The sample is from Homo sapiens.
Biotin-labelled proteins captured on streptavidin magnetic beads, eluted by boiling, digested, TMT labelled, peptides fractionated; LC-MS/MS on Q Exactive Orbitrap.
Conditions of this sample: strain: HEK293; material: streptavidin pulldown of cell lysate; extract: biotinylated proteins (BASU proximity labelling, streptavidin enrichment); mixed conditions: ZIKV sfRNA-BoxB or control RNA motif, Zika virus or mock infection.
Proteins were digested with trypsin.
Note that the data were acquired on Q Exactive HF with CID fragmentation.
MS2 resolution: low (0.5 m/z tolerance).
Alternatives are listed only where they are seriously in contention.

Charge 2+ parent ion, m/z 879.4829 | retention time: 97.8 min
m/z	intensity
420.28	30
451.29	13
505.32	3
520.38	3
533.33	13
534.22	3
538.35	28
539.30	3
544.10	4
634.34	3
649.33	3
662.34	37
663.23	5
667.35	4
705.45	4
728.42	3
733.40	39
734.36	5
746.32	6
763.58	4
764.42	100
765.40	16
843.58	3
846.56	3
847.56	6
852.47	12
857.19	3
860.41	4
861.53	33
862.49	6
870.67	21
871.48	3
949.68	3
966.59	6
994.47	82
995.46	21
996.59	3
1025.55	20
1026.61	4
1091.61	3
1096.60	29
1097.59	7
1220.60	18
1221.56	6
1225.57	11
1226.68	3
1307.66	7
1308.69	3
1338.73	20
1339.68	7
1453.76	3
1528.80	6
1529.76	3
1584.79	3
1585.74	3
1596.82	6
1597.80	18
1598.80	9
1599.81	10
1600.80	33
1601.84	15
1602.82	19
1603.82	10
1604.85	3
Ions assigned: 420.28 = b1; 451.29 = y1; 505.32 = a2; 520.38 = y2-18; 533.33 = b2; 534.22 = b2 M+1; 538.35 = y2; 539.30 = y2 M+1; 634.34 = a3; 649.33 = y3-18; 662.34 = b3; 663.23 = b3 M+1; 667.35 = y3; 705.45 = a4; 733.40 = b4; 734.36 = b4 M+1; 764.42 = y4; 765.40 = y4 M+1; 852.47 = a5; 860.41 = y5-18; 861.53 = y5-17; 870.67 = prec-18(2+); 966.59 = a6; 994.47 = b6; 995.46 = b6 M+1; 1025.55 = y6; 1026.61 = y6 M+1; 1091.61 = b7; 1096.60 = y7; 1097.59 = y7 M+1; 1220.60 = b8; 1221.56 = b8 M+1; 1225.57 = y8; 1226.68 = y8 M+1; 1307.66 = b9; 1308.69 = b9 M+1; 1338.73 = y9; 1339.68 = y9 M+1
Shortlist:
1) [TMTpro]-DLEAFNPESK[TMTpro] [99%]
Monoisotopic mass: 1756.9493 Da; Precursor error: +1.1 ppm; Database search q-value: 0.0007; Protein: BCL-6 corepressor (BCOR, Q6W2J9); Position in protein: 1712-1721; Order not fixed by the main ion series: F5-N6